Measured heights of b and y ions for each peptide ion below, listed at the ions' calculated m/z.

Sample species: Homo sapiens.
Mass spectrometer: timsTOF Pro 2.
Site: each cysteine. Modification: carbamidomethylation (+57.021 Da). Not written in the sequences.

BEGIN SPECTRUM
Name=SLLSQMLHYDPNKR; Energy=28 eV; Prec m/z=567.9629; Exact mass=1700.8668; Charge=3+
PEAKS
514.310: 78 "y4"
694.841: 88 "y11(2+)"
751.383: 100 "y12(2+)"
792.400: 41 "y6"
929.459: 33 "y7"
END SPECTRUM

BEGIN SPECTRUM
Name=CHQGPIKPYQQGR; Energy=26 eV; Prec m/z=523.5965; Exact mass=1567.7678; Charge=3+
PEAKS
298.097: 42 "b2"
374.690: 36 "y6(2+)"
426.155: 74 "b3"
483.177: 57 "b4"
543.806: 100 "y9(2+)"
651.321: 57 "y5"
693.314: 20 "b6"
748.374: 94 "y6"
876.469: 56 "y7"
END SPECTRUM

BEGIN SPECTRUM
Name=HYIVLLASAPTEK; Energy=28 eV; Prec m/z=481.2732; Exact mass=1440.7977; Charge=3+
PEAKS
276.155: 93 "y2"
414.214: 43 "b3"
474.256: 85 "y4"
513.282: 62 "b4"
545.293: 65 "y5"
626.366: 100 "b5"
632.325: 30 "y6"
703.362: 62 "y7"
739.450: 59 "b6"
END SPECTRUM

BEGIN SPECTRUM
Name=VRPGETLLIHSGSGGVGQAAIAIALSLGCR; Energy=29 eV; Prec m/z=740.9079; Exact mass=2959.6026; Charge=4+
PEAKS
392.171: 100 "y3"
505.255: 67 "y4"
592.287: 59 "y5"
608.348: 80 "y12(2+)"
705.371: 46 "y6"
731.394: 55 "b15(2+)"
753.425: 69 "b7"
776.408: 39 "y7"
780.928: 68 "b16(2+)"
873.468: 78 "b18(2+)"
889.492: 32 "y8"
908.987: 50 "b19(2+)"
944.505: 37 "b20(2+)"
960.530: 46 "y9"
979.594: 44 "b9"
1036.566: 70 "b22(2+)"
1073.614: 46 "y10"
END SPECTRUM

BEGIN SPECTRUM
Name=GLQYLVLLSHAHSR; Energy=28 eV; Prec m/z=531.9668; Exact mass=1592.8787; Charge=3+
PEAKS
399.210: 21 "y3"
404.215: 64 "y7(2+)"
460.757: 66 "y8(2+)"
462.235: 22 "b4"
470.247: 25 "y4"
510.291: 31 "y9(2+)"
566.833: 100 "y10(2+)"
575.319: 26 "b5"
607.306: 52 "y5"
648.365: 60 "y11(2+)"
694.338: 36 "y6"
712.394: 39 "y12(2+)"
807.422: 29 "y7"
920.506: 34 "y8"
1019.574: 20 "y9"
1132.659: 17 "y10"
END SPECTRUM

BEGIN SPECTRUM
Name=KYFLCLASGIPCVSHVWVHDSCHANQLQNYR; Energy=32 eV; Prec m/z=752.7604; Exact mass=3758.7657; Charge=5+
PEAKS
452.225: 100 "y3"
552.318: 72 "b4"
652.302: 86 "y10(2+)"
693.368: 18 "y5"
712.349: 87 "b5"
821.426: 33 "y6"
825.433: 54 "b6"
871.395: 90 "y14(2+)"
896.470: 46 "b7"
935.469: 23 "y7"
1006.506: 16 "y8"
1013.969: 59 "y16(2+)"
1040.523: 69 "b9"
1082.498: 87 "y17(2+)"
1153.607: 54 "b10"
1175.548: 18 "y19(2+)"
END SPECTRUM

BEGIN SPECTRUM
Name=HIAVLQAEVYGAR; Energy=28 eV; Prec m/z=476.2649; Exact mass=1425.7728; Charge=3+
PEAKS
383.198: 54 "y7(2+)"
421.256: 42 "b4"
466.241: 83 "y4"
565.309: 100 "y5"
662.398: 34 "b6"
694.352: 34 "y6"
765.389: 75 "y7"
END SPECTRUM

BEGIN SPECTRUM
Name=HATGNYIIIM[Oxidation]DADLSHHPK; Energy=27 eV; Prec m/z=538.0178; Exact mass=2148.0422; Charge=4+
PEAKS
244.166: 63 "y2"
310.151: 13 "b3"
452.735: 61 "y8(2+)"
481.215: 25 "b5"
518.283: 38 "y4"
583.767: 52 "y10(2+)"
605.315: 32 "y5"
640.309: 39 "y11(2+)"
644.279: 100 "b6"
696.851: 100 "y12(2+)"
718.399: 25 "y6"
757.363: 31 "b7"
833.426: 21 "y7"
870.447: 39 "b8"
904.464: 39 "y8"
1166.526: 59 "y10"
END SPECTRUM

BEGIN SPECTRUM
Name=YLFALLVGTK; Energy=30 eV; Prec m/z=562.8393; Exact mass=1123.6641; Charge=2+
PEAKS
277.155: 73 "b2"
305.182: 35 "y3"
404.250: 100 "y4"
424.223: 72 "b3"
630.419: 66 "y6"
701.456: 95 "y7"
848.524: 80 "y8"
END SPECTRUM

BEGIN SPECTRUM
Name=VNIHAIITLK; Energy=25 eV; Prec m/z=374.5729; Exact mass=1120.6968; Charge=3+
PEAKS
474.329: 79 "y4"
535.299: 100 "b5"
648.383: 42 "b6"
658.450: 73 "y6"
795.509: 74 "y7"
END SPECTRUM

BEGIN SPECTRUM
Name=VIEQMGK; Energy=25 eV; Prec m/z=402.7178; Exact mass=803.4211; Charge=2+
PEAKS
213.160: 90 "b2"
335.175: 77 "y3"
463.233: 60 "y4"
470.261: 47 "b4"
592.276: 100 "y5"
705.360: 58 "y6"
END SPECTRUM

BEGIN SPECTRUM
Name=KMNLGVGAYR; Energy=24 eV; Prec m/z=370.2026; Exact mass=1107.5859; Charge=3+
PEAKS
338.182: 52 "y2"
374.186: 85 "b3"
409.219: 79 "y3"
466.241: 100 "y4"
487.270: 37 "b4"
544.291: 62 "b5"
565.309: 58 "y5"
622.331: 47 "y6"
END SPECTRUM

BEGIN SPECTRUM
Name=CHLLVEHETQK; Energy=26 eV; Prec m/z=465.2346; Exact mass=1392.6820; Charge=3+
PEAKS
275.171: 55 "y2"
298.097: 87 "b2"
492.261: 100 "y8(2+)"
505.262: 42 "y4"
560.266: 90 "b9(2+)"
624.296: 6 "b10(2+)"
642.321: 56 "y5"
752.376: 38 "b6"
771.363: 61 "y6"
983.516: 75 "y8"
END SPECTRUM

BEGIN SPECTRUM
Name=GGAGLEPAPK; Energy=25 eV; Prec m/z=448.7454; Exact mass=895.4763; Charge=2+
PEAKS
244.166: 72 "y2"
315.203: 99 "y3"
412.255: 59 "y4"
541.298: 81 "y5"
654.382: 54 "y6"
711.404: 100 "y7"
782.441: 64 "y8"
END SPECTRUM